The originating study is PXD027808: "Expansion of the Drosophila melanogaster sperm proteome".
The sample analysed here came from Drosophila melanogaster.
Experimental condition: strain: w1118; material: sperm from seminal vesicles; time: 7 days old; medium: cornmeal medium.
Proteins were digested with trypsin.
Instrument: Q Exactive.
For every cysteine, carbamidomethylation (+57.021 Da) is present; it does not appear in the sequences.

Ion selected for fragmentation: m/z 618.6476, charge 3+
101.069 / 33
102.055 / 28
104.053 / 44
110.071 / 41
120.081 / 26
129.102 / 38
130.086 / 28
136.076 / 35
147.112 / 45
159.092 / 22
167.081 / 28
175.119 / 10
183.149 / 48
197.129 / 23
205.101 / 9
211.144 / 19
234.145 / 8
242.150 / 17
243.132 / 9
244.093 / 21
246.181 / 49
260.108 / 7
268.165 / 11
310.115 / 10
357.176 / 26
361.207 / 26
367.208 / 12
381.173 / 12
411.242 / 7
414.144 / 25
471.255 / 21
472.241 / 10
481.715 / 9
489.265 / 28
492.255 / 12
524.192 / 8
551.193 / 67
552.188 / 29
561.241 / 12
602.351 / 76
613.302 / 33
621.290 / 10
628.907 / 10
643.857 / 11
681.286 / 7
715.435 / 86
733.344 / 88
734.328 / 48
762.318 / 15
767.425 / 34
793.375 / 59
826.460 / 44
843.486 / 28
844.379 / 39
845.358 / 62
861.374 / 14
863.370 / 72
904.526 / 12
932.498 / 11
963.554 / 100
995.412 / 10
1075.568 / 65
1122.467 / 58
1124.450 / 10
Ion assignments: 101.069 a1, 104.053 immonium M, 110.071 immonium H, 129.102 y1-H2O, 130.086 y1-NH3, 147.112 y1, 183.149 int. PI-CO, 211.144 int. PI, 242.150 int. QL, 244.093 int. QD, 246.181 y2, 260.108 b2, 310.115 int. GDH, 357.176 int. IQD, 361.207 y3, 381.173 b7-H2O++, 414.144 b4-H2O, 471.255 y4-H2O, 472.241 y4-NH3, 489.265 y4, 551.193 b5-H2O, 552.188 b5-NH3, 561.241 b10-H2O++, 602.351 y5, 715.435 y6, 762.318 b7-NH3, 826.460 y7-NH3, 843.486 y7, 863.370 b8-NH3, 1075.568 y9, 1122.467 b10-NH3
First choice: QMGDHPITMQLIQDVK (confidence 0.99)
Modifications: none
Theoretical neutral mass: 1852.9175 Da
Error: +1.8 ppm
Intensity explained: 57%
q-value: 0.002
Species: Drosophila melanogaster
Neutral mass: 1852.921 Da
Stretches of unproven order: Q1-M2, G3-I7, T8-M9